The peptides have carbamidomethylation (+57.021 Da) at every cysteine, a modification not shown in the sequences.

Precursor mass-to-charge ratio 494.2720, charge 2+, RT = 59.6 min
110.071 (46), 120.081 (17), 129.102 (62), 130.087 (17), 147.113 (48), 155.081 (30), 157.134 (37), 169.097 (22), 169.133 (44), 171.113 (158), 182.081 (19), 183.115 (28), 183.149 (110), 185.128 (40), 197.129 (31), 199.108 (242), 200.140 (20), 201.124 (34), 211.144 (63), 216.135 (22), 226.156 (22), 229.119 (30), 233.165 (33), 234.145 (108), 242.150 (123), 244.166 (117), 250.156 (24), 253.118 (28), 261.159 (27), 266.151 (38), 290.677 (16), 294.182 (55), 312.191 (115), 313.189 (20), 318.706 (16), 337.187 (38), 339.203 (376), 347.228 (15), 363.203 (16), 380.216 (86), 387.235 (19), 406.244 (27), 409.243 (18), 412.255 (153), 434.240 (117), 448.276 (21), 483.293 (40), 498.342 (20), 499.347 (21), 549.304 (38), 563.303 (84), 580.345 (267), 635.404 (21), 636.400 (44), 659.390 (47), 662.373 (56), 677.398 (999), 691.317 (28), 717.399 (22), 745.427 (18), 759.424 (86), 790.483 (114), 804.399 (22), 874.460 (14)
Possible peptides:
  IDPVN(+0.98)STLK | 0.90
Mods: deamidation on N5; Formula: C43H74N10O16; Calculated monoisotopic mass: 986.5284 Da; Error: +1.0 ppm; Backbone bonds with an ion: 6 of 8; Protein's organism: Saccharomyces cerevisiae; Neutral mass: 986.529 Da; Order not shown by the fragments: S6-L8
Peak assignments:
- y1, 147.113
- y4, 448.276
- y5, 563.303
- y6, 662.373
- y7, 759.424
- y7^2, 380.216
- y8, 874.460
- b2, 229.119
- y1-H2O, 129.102
- y1-NH3, 130.087
- a2, 201.124

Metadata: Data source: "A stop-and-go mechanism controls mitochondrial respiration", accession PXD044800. The analysed material came from Saccharomyces cerevisiae. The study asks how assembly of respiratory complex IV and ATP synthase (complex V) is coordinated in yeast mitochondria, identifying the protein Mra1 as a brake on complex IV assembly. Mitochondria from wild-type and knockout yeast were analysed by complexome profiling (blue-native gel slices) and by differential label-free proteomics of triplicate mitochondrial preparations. Recorded for this sample: material: mitochondria. The protease here was trypsin. Which instrument? Orbitrap Exploris 480.